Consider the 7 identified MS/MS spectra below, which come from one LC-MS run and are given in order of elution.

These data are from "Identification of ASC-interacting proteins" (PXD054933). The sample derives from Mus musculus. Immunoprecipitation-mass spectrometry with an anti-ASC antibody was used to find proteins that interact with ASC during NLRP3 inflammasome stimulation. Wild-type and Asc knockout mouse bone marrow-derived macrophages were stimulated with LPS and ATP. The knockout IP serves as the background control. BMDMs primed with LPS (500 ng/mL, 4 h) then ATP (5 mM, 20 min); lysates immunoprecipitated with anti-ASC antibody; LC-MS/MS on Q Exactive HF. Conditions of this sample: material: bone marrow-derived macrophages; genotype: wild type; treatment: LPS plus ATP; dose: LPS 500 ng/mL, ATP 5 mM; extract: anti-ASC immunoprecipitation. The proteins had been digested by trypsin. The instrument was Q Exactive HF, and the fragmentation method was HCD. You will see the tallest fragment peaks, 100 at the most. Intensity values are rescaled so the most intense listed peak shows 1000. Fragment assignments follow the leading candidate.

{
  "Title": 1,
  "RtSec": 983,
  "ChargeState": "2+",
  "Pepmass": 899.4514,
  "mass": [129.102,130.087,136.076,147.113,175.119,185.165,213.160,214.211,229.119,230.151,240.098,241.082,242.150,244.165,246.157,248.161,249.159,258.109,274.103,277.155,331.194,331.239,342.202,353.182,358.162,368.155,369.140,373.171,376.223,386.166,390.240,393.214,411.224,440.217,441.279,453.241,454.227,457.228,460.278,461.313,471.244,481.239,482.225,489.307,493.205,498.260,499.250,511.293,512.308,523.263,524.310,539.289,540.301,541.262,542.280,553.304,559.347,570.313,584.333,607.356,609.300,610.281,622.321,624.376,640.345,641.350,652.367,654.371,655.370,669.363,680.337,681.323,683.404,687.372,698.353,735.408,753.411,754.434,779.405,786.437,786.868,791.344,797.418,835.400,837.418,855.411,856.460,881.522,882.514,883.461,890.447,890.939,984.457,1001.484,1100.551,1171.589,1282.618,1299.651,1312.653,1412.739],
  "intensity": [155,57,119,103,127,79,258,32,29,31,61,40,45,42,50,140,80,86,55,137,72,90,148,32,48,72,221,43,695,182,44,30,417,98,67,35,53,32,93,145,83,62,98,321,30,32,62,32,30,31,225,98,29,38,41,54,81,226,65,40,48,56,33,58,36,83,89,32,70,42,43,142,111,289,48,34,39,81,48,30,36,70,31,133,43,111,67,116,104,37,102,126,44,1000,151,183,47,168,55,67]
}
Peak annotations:
y1+: 175.119
y2+: 246.157
y7+: 791.344
y9+: 1001.484
y10+: 1100.551
y11+: 1171.589
y12+: 1299.651
y13+: 1412.739
b2+: 258.109
b3+: 386.166
b4+: 499.250
b6+: 698.353
b7+: 797.418
y9-NH3+: 984.457
y12-NH3+: 1282.618
b2-H2O+: 240.098
b2-NH3+: 241.082
b3-H2O+: 368.155
b3-NH3+: 369.140
b4-H2O+: 481.239
b4-NH3+: 482.225
b5-H2O+: 609.300
b5-NH3+: 610.281
b6-H2O+: 680.337
b6-NH3+: 681.323
b7-H2O+: 779.405
precursor-H2O++: 890.447
precursor-NH3++: 890.939
Putative peptide: QEQIQAVPIANC[+58.0055]QAAR (90%)

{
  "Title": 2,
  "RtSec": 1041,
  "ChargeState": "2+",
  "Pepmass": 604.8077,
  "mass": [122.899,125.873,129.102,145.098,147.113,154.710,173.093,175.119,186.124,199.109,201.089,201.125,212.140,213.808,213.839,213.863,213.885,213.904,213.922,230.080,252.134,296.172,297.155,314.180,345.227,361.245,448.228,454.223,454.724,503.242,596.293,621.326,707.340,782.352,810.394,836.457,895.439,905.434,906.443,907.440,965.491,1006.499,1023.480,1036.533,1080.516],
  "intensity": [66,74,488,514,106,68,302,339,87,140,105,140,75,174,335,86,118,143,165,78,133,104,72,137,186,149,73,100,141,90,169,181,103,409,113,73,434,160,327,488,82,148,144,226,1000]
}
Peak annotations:
y1+: 175.119
y3+: 345.227
y5+: 621.326
y6+: 782.352
y7+: 895.439
y7++: 448.228
y8+: 1023.480
y9+: 1080.516
b2+: 186.124
b3+: 314.180
y8-H2O++: 503.242
b3-H2O+: 296.172
b3-NH3+: 297.155
precursor-NH3++: 596.293
Putative peptide: KGQLC[+58.0055]FEGLR (90%)

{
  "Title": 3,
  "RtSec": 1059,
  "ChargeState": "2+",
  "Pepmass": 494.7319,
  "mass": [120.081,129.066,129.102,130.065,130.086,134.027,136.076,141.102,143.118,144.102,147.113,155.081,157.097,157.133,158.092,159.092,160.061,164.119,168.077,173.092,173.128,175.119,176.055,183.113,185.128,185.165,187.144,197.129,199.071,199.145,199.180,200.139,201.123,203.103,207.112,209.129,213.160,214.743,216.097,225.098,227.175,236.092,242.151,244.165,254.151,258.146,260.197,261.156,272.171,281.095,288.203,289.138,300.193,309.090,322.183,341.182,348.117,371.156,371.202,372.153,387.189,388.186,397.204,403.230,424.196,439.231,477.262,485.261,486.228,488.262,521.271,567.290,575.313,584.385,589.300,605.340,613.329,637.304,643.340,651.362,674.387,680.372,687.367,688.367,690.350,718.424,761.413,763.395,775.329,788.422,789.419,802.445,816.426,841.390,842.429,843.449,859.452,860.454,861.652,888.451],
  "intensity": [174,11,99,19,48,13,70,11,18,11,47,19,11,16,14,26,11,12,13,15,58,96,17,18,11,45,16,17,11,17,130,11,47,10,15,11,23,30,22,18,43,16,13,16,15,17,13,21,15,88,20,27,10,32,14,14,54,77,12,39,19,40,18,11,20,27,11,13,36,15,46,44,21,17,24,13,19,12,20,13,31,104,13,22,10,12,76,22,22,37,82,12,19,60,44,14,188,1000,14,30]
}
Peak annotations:
y1+: 175.119
y3+: 439.231
y4+: 567.290
y5+: 680.372
y6+: 841.390
b2+: 309.090
y1-NH3+: 158.092
a2+: 281.095
F immonium: 120.081
Y immonium: 136.076
Putative peptide: FC[+58.0055]LQYTR (90%)

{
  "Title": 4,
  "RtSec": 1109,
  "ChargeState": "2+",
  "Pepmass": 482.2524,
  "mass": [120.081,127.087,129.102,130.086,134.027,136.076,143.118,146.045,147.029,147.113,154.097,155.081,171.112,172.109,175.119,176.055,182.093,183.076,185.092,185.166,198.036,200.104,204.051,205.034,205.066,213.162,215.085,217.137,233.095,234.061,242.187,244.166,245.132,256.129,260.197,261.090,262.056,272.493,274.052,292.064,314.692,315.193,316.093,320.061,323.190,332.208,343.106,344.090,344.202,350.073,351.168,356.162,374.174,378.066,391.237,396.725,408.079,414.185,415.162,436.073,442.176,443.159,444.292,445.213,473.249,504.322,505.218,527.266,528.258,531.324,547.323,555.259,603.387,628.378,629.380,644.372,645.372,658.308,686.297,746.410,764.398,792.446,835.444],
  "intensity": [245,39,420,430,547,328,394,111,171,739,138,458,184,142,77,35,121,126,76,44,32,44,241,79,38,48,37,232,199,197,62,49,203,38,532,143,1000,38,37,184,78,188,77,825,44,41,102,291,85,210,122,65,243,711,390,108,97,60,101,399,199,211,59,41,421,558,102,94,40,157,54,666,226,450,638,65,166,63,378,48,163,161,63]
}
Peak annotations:
y1+: 147.113
y2+: 260.197
y3+: 391.237
y4+: 504.322
y5+: 603.387
y6+: 764.398
y7+: 835.444
b2+: 200.104
y1-H2O+: 129.102
y1-NH3+: 130.086
y2-H2O+: 242.187
b2-H2O+: 182.093
b2-NH3+: 183.076
b3-H2O+: 343.106
b3-NH3+: 344.090
b4-H2O+: 442.176
b4-NH3+: 443.159
b5-H2O+: 555.259
b6-H2O+: 686.297
a2+: 172.109
precursor-H2O++: 473.249
internal VLM: 344.202
internal C[+58.0055]VL: 374.174
internal AC[+58.0055]VL: 445.213
internal C[+58.0055]VLM: 505.218
Putative peptide: QAC[+58.0055]VLMIK (90%)

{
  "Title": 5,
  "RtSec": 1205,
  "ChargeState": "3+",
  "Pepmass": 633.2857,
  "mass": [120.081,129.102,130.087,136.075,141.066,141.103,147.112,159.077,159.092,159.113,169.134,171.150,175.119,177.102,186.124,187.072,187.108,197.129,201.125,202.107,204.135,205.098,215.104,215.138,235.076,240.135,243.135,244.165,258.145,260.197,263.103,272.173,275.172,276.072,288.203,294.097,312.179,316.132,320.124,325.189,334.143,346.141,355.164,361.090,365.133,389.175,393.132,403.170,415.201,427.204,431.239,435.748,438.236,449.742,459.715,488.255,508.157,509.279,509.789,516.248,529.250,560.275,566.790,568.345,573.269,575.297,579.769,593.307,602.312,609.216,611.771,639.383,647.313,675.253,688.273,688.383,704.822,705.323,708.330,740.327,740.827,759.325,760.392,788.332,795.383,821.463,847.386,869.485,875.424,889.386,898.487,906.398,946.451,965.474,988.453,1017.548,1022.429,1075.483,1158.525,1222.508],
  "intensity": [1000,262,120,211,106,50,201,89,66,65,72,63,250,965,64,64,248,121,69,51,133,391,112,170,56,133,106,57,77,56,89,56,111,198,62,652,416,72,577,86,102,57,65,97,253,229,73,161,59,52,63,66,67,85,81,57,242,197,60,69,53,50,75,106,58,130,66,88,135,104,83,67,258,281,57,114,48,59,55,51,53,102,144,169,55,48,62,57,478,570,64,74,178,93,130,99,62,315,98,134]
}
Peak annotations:
y1+: 175.119
y2+: 312.179
y3+: 427.204
y5+: 675.253
y6+: 788.332
y7+: 889.386
y8+: 988.453
y9+: 1075.483
y10+: 1222.508
y10++: 611.771
y12++: 704.822
y13++: 740.327
y15++: 847.386
b2+: 205.098
b3+: 320.124
y9-H2O++: 529.250
y10-CH4SO+: 1158.525
y10-CH4SO++: 579.769
y13-CH4SO++: 708.330
a2+: 177.102
internal VAS-H2O: 240.135
internal VAS: 258.145
internal SVM[+15.9949]-H2O: 316.132
internal SVM[+15.9949]: 334.143
F immonium: 120.081
y12++ M+1: 705.323
y13++ M+1: 740.827
Putative peptide: GFDVASVM[+15.9949]SVTLSC[+58.0055]DHR (90%)

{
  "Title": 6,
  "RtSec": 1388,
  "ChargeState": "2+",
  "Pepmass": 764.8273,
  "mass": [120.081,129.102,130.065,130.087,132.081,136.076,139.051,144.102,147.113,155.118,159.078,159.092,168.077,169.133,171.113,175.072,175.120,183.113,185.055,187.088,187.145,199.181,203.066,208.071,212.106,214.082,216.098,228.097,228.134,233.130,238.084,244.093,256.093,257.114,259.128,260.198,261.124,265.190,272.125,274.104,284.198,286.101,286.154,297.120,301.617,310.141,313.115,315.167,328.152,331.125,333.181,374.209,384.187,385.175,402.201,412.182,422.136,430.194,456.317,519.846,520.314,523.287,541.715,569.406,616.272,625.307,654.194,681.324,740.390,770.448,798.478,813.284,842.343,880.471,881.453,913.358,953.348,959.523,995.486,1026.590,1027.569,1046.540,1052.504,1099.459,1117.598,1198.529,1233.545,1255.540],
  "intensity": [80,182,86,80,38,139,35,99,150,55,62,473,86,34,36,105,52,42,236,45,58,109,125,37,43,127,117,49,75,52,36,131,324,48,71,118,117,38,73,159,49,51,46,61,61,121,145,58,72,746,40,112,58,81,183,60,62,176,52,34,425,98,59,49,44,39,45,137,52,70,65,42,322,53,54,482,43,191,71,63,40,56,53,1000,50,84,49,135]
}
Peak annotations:
y1+: 147.113
y2+: 260.198
y4+: 520.314
y5+: 681.324
y6+: 842.343
y8+: 1099.459
y9+: 1198.529
y10+: 1255.540
b2+: 203.066
b3+: 274.104
b4+: 331.125
b5+: 430.194
b6+: 616.272
y1-H2O+: 129.102
y1-NH3+: 130.087
y8-NH3++: 541.715
b2-H2O+: 185.055
b3-H2O+: 256.093
b4-H2O+: 313.115
b5-H2O+: 412.182
a2+: 175.072
a5+: 402.201
internal SA: 159.078
internal SAG: 216.098
internal AGV: 228.134
internal PY-CO: 233.130
internal PY: 261.124
internal VW: 286.154
internal SAGV: 315.167
internal PYL: 374.209
internal C[+58.0055]PY: 422.136
Y immonium: 136.076
W immonium: 159.092
Putative peptide: DSAGVWAC[+58.0055]C[+58.0055]PYLK (90%)

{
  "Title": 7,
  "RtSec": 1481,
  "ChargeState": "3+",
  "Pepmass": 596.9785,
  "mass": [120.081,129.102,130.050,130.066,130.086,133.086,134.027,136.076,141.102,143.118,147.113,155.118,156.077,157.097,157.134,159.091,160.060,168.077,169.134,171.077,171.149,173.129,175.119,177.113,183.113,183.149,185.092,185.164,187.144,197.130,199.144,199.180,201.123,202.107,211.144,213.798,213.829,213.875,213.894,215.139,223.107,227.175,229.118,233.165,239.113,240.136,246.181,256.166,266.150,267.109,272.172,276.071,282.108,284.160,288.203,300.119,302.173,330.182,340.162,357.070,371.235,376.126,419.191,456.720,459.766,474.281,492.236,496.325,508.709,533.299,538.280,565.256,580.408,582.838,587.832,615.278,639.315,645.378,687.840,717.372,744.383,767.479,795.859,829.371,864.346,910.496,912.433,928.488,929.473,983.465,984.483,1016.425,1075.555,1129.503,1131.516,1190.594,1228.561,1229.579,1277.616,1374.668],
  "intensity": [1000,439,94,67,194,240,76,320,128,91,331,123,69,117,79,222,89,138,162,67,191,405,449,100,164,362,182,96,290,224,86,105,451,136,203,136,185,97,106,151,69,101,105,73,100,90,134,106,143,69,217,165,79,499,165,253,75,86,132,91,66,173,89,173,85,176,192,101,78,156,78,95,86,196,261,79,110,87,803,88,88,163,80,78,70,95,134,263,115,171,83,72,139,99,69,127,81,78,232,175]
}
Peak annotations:
y1+: 147.113
y2+: 246.181
y4+: 496.325
y7+: 767.479
y8+: 928.488
y9+: 1075.555
y9++: 538.280
y10+: 1190.594
y11+: 1277.616
y11++: 639.315
y12+: 1374.668
y12++: 687.840
y13++: 744.383
b2+: 201.123
b3+: 302.173
y1-H2O+: 129.102
y1-NH3+: 130.086
y8-H2O+: 910.496
b2-H2O+: 183.113
b3-H2O+: 284.160
a2+: 173.129
internal PSD-H2O: 282.108
internal PSD: 300.119
F immonium: 120.081
Putative peptide: LSTLPSDFC[+58.0055]GLTHLVK (90%)